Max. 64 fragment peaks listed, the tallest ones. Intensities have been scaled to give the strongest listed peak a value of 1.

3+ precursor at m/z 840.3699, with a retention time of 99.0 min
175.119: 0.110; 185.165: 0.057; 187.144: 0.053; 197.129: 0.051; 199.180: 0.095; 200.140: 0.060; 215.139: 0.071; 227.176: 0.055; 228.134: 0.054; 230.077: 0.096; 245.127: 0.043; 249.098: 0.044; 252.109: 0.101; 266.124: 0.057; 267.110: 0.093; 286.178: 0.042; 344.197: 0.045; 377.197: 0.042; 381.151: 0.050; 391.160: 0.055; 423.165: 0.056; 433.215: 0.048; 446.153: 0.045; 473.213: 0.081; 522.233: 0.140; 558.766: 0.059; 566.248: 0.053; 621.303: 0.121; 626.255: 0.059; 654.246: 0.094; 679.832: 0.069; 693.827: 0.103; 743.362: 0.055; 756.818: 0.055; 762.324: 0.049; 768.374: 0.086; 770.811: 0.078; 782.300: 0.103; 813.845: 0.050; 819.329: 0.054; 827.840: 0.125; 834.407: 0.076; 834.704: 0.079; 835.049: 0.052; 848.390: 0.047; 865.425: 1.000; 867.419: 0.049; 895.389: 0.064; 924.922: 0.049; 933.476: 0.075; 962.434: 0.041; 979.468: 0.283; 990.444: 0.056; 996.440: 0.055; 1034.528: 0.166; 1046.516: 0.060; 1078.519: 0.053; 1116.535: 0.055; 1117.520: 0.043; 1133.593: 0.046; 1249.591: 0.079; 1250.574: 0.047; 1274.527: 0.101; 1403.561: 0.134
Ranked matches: unidentified
Observed mass: 2518.088 Da

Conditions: Organisms in this study: Caenorhabditis elegans and Homo sapiens. Proteins were proteolysed with trypsin. Acquisition: HCD on Q Exactive HF.